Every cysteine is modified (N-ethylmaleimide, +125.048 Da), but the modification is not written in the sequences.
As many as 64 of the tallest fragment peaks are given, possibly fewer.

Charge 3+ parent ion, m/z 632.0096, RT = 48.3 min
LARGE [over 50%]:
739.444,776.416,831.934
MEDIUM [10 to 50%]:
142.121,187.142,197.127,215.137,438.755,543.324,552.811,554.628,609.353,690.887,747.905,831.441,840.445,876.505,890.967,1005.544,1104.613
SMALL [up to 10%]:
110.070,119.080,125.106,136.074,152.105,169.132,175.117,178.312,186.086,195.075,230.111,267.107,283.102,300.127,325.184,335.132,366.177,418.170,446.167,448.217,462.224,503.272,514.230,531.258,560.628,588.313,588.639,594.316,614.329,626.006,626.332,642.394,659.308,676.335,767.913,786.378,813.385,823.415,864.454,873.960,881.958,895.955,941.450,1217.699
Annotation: 175.12 y1 +R; 543.32 y5; 642.39 y6 +V; 739.44 y7 +P; 876.51 y8 +H; 438.76 y8 2+; 1005.54 y9 +E; 503.27 y9 2+; 1104.61 y10 +V; 552.81 y10 2+; 1217.70 y11 +I; 609.35 y11 2+; 690.89 y12 2+ +Y; 747.91 y13 2+ +N; 776.42 y14 2+ +G; 840.45 y15 2+ +Q; 560.63 y15 3+; 890.97 y16 2+ +T; 594.32 y16 3+; 215.14 b2 +LT; 831.44 y15-H2O 2+; 831.93 y15-NH3 2+; 881.96 y16-H2O 2+; 197.13 b2-H2O; 325.18 b3-H2O; 659.31 b6-H2O; 187.14 a2; 626.01 prec-H2O 3+; 626.33 prec-NH3 3+; 186.09 QG internal; 230.11 TQ internal; 267.11 EH internal; 335.13 GNY internal; 366.18 VEH internal; 448.22 GNYI internal; 110.07 Imm-H; 136.07 Imm-Y
Possible peptides:
#1 LTQGNYIVEHPVPTAVR (prob. 99%)
Calculated monoisotopic mass: 1893.0108 Da
Mass error: -2.0 ppm
Cleavages seen: 13 of 16
Precursor neutral mass: 1893.007 Da
Order not fixed by the main ion series: P13-V16

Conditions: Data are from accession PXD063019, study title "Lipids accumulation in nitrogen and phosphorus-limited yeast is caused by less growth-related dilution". Species in the dataset: Yarrowia lipolytica and Rhodotorula toruloides. Digestion protease: trypsin. The method of fragmentation was HCD.